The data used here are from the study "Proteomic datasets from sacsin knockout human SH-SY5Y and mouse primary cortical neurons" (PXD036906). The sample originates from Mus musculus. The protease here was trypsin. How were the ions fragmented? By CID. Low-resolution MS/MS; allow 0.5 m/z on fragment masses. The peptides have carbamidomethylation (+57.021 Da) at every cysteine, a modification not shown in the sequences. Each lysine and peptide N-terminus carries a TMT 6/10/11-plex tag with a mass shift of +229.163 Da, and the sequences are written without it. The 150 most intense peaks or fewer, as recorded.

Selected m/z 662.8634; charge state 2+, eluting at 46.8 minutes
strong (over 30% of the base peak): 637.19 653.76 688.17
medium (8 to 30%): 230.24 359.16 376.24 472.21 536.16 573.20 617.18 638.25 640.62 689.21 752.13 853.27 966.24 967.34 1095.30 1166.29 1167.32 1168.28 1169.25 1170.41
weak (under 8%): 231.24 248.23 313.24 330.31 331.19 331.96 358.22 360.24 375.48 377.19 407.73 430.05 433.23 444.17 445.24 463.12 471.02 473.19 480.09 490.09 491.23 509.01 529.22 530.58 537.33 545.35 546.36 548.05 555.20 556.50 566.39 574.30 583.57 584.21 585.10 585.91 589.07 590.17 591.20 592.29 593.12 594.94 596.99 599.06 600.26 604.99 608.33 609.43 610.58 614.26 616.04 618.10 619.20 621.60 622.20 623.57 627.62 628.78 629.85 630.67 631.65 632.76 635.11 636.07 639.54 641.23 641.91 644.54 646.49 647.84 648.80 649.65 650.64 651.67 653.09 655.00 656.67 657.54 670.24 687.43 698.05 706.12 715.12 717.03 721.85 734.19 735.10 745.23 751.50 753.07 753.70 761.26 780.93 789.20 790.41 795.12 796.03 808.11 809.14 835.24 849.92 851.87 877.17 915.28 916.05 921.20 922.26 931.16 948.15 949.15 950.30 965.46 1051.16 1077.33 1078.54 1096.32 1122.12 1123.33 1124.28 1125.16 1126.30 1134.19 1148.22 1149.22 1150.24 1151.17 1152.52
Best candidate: ELTDTCK (99%)
PTMs: only the fixed ones
Explained intensity: 60%
Bond coverage: 6 of 6
Precursor neutral mass: 1323.712 Da
Order not fixed by the main ion series: none
Interpreted peaks: a1 = 331.19 | b1 = 359.16 | b1 M+1 = 360.24 | y1 = 376.24 | y1 M+1 = 377.19 | a2 = 444.17 | b2 = 472.21 | b2 M+1 = 473.19 | y2 = 536.16 | y2 M+1 = 537.33 | b3 = 573.20 | b3 M+1 = 574.30 | y3 = 637.19 | y3 M+1 = 638.25 | precursor-H2O 2+ = 653.76 | b4-H2O = 670.24 | b4 = 688.17 | b4 M+1 = 689.21 | y4-H2O = 734.19 | y4-H2O M+1 = 735.10 | y4 = 752.13 | y4 M+1 = 753.07 | b5 = 789.20 | y5 = 853.27 | y6 = 966.24 | y6 M+1 = 967.34